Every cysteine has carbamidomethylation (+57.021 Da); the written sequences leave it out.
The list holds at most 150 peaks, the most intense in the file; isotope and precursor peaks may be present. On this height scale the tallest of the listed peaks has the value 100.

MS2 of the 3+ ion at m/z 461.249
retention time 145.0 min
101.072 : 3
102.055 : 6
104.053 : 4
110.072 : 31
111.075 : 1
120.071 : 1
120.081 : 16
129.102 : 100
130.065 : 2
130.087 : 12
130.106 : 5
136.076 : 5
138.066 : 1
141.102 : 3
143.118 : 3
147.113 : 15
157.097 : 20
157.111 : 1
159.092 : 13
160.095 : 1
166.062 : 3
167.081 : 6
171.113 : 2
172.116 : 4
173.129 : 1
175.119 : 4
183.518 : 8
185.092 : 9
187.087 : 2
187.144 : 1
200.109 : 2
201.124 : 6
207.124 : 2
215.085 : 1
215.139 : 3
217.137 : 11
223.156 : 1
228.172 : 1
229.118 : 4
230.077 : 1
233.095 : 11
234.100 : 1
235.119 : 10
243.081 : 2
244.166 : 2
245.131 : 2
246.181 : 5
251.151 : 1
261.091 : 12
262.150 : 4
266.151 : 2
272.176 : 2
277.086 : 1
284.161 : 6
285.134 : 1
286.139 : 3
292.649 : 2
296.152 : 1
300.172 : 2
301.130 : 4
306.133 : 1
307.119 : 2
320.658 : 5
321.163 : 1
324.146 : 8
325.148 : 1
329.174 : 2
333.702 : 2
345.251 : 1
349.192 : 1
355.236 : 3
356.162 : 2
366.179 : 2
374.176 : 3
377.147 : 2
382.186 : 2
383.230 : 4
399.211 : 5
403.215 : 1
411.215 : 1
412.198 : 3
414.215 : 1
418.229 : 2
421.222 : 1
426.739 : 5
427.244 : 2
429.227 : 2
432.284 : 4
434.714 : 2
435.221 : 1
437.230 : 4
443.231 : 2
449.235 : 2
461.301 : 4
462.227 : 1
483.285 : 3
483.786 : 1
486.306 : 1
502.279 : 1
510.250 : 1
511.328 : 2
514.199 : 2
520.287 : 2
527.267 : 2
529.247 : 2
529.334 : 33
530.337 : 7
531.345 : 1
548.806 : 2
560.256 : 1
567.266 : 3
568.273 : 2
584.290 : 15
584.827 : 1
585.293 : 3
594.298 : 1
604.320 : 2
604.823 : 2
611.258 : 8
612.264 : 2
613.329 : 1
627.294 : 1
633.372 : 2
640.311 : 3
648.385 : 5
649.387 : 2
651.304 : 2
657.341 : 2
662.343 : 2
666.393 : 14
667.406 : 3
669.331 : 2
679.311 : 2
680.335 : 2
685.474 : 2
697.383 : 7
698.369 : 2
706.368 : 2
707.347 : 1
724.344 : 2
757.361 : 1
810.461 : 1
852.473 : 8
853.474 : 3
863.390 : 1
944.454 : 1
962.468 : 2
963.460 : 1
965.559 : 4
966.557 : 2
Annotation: 147.11 [y1 +K]; 246.18 [y2 +V]; 345.25 [y3 +V]; 173.13 [y3 2+]; 432.28 [y4 +S]; 529.33 [y5 +P]; 666.39 [y6 +H]; 333.70 [y6 2+]; 852.47 [y7 +W]; 426.74 [y7 2+]; 965.56 [y8 +L]; 483.29 [y8 2+]; 548.81 [y9 2+ +M]; 613.33 [y10 2+ +E]; 157.10 [b2 +GV]; 286.14 [b3 +E]; 130.09 [y1-NH3]; 228.17 [y2-H2O]; 511.33 [y5-H2O]; 648.39 [y6-H2O]; 418.23 [y7-NH3 2+]; 604.32 [y10-H2O 2+]; 510.25 [b9-H2O 2+]; 129.10 [a2]; 167.08 [internal-PS-H2O]; 185.09 [internal-PS]; 201.12 [internal-VE-CO]; 207.12 [internal-HP-CO]; 217.14 [internal-ML-CO]; 229.12 [internal-VE]; 233.10 [internal-EM-CO]; 235.12 [internal-HP]; 243.08 [internal-EM-H2O]; 245.13 [internal-ML]; 261.09 [internal-EM]; 266.15 [internal-PSV-H2O]; 272.18 [internal-LW-CO]; 284.16 [internal-PSV]; 296.15 [internal-WH-CO]; 300.17 [internal-LW]; 324.15 [internal-WH]; 356.16 [internal-EML-H2O]; 374.18 [internal-EML]; 383.23 [internal-PSVV]; 421.22 [internal-HPSV]; 437.23 [internal-LWH]; 560.26 [internal-EMLW]; 568.27 [internal-MLWH]; 102.06 [imm(E)]; 104.05 [imm(M)]; 110.07 [imm(H)]; 159.09 [imm(W)]; 111.08 [imm(H) isotope]; 130.11 [a2 isotope]; 160.10 [imm(W) isotope]; 234.10 [internal-EM-CO isotope]; 325.15 [internal-WH isotope]; 427.24 [y7 2+ isotope]; 483.79 [y8 2+ isotope]; 530.34 [y5 isotope]; 531.35 [y5 2nd isotope]; 604.82 [y10-H2O 2+ isotope]; 649.39 [y6-H2O isotope]; 853.47 [y7 isotope]; 966.56 [y8 isotope]
Peptide candidates:
1. GVEMLWHPSVVK - 99%
Share of listed intensity explained: 67%; Cleavages seen: 10 of 11; Species: Homo sapiens

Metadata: Material from Homo sapiens was analysed. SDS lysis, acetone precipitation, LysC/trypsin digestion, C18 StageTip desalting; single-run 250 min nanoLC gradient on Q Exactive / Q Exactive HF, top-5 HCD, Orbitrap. Conditions of this sample: material: high-grade serous ovarian tumour tissue; clinical group: high-grade serous ovarian cancer. The sample was digested using trypsin. Note that fragmentation was by HCD.